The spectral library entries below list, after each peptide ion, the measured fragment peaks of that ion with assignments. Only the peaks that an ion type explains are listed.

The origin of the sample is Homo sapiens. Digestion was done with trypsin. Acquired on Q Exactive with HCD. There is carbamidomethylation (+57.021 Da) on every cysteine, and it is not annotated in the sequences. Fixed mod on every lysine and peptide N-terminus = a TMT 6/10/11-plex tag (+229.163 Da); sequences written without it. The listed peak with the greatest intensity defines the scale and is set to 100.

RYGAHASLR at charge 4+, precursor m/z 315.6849
136.076 9% imm(Y)
158.092 34% y1-17
175.119 72% y1
230.170 100% whole tag
271.176 8% y2-17
272.155 8% b5^3
288.203 16% y2
303.681 17% b3^2
339.200 23% b4^2
375.235 39% y3
407.728 7% b5^2
446.272 25% y4
589.329 11% b3-17
606.356 11% b3
677.393 9% b4
ID confidence: very high, 99%

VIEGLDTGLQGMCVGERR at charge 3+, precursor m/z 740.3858
133.043 10% imm(C(cam))
143.118 10% internal GL-28
158.092 8% y1-17
166.113 24% y2^2
171.113 8% internal GL
175.119 63% y1
230.170 97% whole tag
242.150 7% internal LQ
243.134 7% internal IE
300.155 7% internal IEG
301.243 45% a1
314.193 11% y2-17
329.238 70% b1
331.220 22% y2
442.322 43% b2
482.726 8% y8^2
500.257 25% y4-17
538.244 7% y9-17^2
546.755 7% y9^2
571.365 42% b3
599.325 14% y5-17
628.386 72% b4
631.808 7% y11^2
673.822 10% y12-17^2
682.331 100% y12^2
759.356 25% y6-17
824.898 19% y15^2
856.497 80% b6
889.418 8% y16^2
890.397 13% y7-17
945.959 14% y17^2
946.461 21% y17^2 13C
947.418 48% y8-17
957.545 15% b7
964.443 9% y8
996.559 12% b8-18
1014.566 65% b8
1075.478 21% y9-17
1099.658 7% a9
1127.647 11% b9
1245.585 8% y11-17
1346.632 7% y12-17
1461.661 8% y13-17
ID confidence: very high, 99%

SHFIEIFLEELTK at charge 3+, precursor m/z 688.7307
120.081 25% imm(F)
197.129 3% internal LT-18
215.139 7% internal LT
227.634 2% b2^2
230.170 17% whole tag
231.098 1% internal EE-28
233.165 9% internal FI-28
241.082 2% internal EE-18
243.134 8% internal IE
259.092 3% internal EE
261.160 6% internal FI
301.168 22% b3^2
317.202 4% b1
357.710 19% b4^2
372.175 2% internal LEE
376.276 31% y1
390.202 3% internal FIE
422.231 100% b5^2
426.266 4% a2
436.252 2% b2-18
454.261 34% b2
459.313 2% y2-18
469.768 1% b6-18^2
477.323 45% y2
478.774 26% b6^2
552.308 4% b7^2
572.397 1% y3-18
573.335 6% a3
590.408 22% y3
601.330 32% b3
686.419 3% a4
701.440 4% y4-18
714.414 13% b4
719.450 15% y4
815.462 4% a5
830.482 5% y5-18
843.456 35% b5
848.493 15% y5
928.546 3% a6
956.540 13% b6
961.577 6% y6
1075.613 2% a7
1103.609 5% b7
1108.647 3% y7
ID confidence: very high, 99%

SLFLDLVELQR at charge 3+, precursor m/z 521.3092
120.081 14% imm(F)
158.093 3% y1-17
175.119 19% y1
185.165 5% internal LV-28
201.124 12% internal LD-28
213.160 1% internal LV
229.119 16% internal LD
230.171 10% whole tag
242.150 5% internal LQ
286.151 14% y2-17
289.208 5% a1
303.178 9% y2
317.203 23% b1
342.203 5% internal LDL
399.236 4% y3-17
402.291 12% a2
412.277 2% b2-18
416.262 28% y3
430.287 50% b2
527.294 8% y4-18
528.278 3% y4-17
545.305 57% y4
549.361 15% a3
577.356 71% b3
627.348 2% y5-17
644.374 35% y5
662.445 3% a4
690.440 13% b4
757.457 13% y6
805.467 100% b5
872.485 9% y7
890.558 2% a6
918.552 8% b6
ID confidence: very high, 99%